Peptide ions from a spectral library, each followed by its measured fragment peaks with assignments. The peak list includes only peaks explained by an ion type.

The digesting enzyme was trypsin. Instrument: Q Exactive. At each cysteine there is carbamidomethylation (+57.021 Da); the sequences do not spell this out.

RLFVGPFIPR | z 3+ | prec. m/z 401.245
158.092/9 y1-NH3
175.119/58 y1
217.134/11 internal PF-CO
245.129/9 internal PF
255.145/39 y2-NH3
272.171/67 y2
315.193/14 y5²⁺
385.256/40 y3
389.267/15 a3
417.261/86 b3
488.335/16 a4
499.303/9 b4-NH3
516.328/13 b4
532.325/100 y4
573.349/84 b5
629.372/35 y5
686.397/14 y6
817.462/13 b7
Confidence: confident

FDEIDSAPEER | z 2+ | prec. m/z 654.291
175.119/21 y1
199.107/2 internal PE-CO
209.094/2 internal PE-H2O
215.139/13 internal EI-CO
225.122/2 internal EI-H2O
227.102/2 internal PE
235.107/39 a2
243.135/2 internal EI
245.077/19 internal DE
263.103/80 b2
287.136/2 y2-NH3
304.162/24 y2
340.151/7 internal DEI-H2O
358.159/4 internal DEI
364.151/7 a3
374.134/3 b3-H2O
392.146/53 b3
513.232/13 y4-NH3
530.258/60 y4
601.296/20 y5
688.326/68 y6
785.339/4 y7-H2O
803.353/100 y7
916.438/34 y8
1027.462/4 y9-H2O
1045.477/19 y9
1160.513/11 y10
Confidence: confident

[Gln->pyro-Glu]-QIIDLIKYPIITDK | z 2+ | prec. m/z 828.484
183.149/9 internal PI-CO
187.144/3 internal IT-CO
197.129/11 a2
199.181/8 internal II-CO
201.123/17 internal ID-CO
211.145/12 internal PI
215.139/6 internal IT
227.176/4 internal II
229.118/41 internal ID
242.187/9 internal IK
244.130/6 y2-H2O
262.140/30 y2
310.213/4 a3
324.228/10 internal PII
338.208/21 b3
342.203/11 internal IID
363.188/48 y3
374.209/3 internal YPI
425.237/4 y7²⁺
453.235/100 b4
476.273/17 y4
502.303/6 internal IKYP
538.327/11 a5
566.320/38 b5
679.403/7 b6
686.411/41 y6
849.477/29 y7
970.565/18 b8
977.567/33 y8
1090.656/13 y9
1091.653/14 y9 iso1
1318.750/3 y11
Confidence: confident

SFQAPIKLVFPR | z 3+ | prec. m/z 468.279
158.092/2 y1-NH3
169.097/3 internal AP
172.108/9 internal QA-CO
175.119/10 y1
183.149/19 internal PI-CO
200.103/3 internal QA
207.113/100 a2
211.144/7 internal PI
235.107/10 b2
242.186/2 internal IK
255.145/9 y2-NH3
272.171/13 y2
276.134/2 internal FQ
339.239/7 internal PIK
363.168/3 b3
380.249/2 y6²⁺
419.240/23 y3
452.322/2 internal PIKL
485.317/9 y8²⁺
518.309/28 y4
520.836/2 y9²⁺
576.354/6 y10-NH3²⁺
631.392/40 y5
759.488/24 y6
872.570/8 y7
969.624/24 y8
Confidence: confident

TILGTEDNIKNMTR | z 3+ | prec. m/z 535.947
158.093/2 y1-NH3
159.077/2 internal GT
171.113/6 internal LG
175.119/13 y1
187.145/100 a2
197.129/2 b2-H2O
200.140/2 internal NI-CO
215.139/23 b2
228.136/2 internal NI
276.166/2 y2
407.208/2 y3
521.253/13 y4
551.768/2 y9-H2O²⁺
560.779/2 y9²⁺
611.299/5 y10²⁺
639.810/12 y11²⁺
649.347/21 y5
687.348/2 y12-H2O²⁺
687.842/2 y12-NH3²⁺
696.353/15 y12²⁺
762.432/6 y6
876.475/9 y7
974.484/2 y8-NH3
975.479/2 y8-NH3 iso1
991.502/10 y8
Confidence: confident

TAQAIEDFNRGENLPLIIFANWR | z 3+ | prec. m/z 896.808
155.081/10 b2-H2O
159.092/13 W immonium
172.108/9 internal AQ-CO
173.092/30 b2
175.119/22 y1
183.149/27 internal LP-CO
200.103/21 internal AQ
200.139/11 internal NL-CO
211.144/46 internal LP
215.139/8 internal IE-CO
228.134/15 internal NL
243.134/9 internal IE
271.140/9 internal AQA
301.151/45 b3
324.227/20 internal LPL
354.177/8 b4-H2O
361.196/10 y2
372.189/45 b4
475.242/12 y3
485.270/10 b5
546.275/20 y4
693.348/54 y5
806.429/60 y6
919.518/48 y7
980.529/11 y16²⁺
1038.049/14 y17²⁺
1038.552/21 y17²⁺ iso1
1094.059/8 y18-NH3²⁺
1102.573/46 y18²⁺
1129.651/100 y9
1159.115/33 y19²⁺
1194.629/40 y20²⁺
1258.642/12 y21²⁺
1446.662/16 b13
1559.740/20 b14
1560.748/25 b14 iso1
Confidence: probable